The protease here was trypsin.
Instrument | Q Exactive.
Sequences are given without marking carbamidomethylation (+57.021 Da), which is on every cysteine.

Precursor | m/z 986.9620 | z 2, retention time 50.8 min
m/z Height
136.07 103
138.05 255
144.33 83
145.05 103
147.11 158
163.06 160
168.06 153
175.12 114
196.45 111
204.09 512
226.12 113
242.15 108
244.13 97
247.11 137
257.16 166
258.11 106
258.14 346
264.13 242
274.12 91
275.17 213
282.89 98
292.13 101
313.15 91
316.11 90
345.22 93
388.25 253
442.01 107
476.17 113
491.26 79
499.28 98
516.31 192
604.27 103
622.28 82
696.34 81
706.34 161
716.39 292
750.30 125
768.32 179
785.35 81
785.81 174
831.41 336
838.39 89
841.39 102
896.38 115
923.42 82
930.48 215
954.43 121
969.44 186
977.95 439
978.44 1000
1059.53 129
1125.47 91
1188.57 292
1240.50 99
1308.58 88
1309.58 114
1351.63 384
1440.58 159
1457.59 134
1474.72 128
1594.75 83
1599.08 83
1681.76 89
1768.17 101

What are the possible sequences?
QYSDKYEEVDAEQLQK
Assignment confidence: near certain, 99%

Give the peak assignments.
* 136.07 = immonium Y
* 147.11 = y1
* 242.15 = QL internal
* 244.13 = DK internal
* 257.16 = y2-18
* 258.11 = EQ internal
* 258.14 = y2-17
* 264.13 = a2
* 274.12 = b2-18
* 275.17 = y2
* 292.13 = b2
* 316.11 = DAE internal
* 388.25 = y3
* 476.17 = b4-18
* 499.28 = y4-17
* 516.31 = y4
* 604.27 = b5-18
* 622.28 = b5
* 716.39 = y6
* 768.32 = b6-17
* 785.35 = b6
* 831.41 = y7
* 841.39 = y14(2+)
* 896.38 = b7-18
* 930.48 = y8
* 977.95 = precursor-18(2+)
* 978.44 = precursor-17(2+)
* 1059.53 = y9
* 1125.47 = b9-17
* 1188.57 = y10
* 1240.50 = b10-17
* 1351.63 = y11
* 1440.58 = b12-17
* 1457.59 = b12
* 1594.75 = y13
* 1681.76 = y14

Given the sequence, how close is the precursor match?
The computed m/z is 986.9604; the error is therefore +1.7 ppm.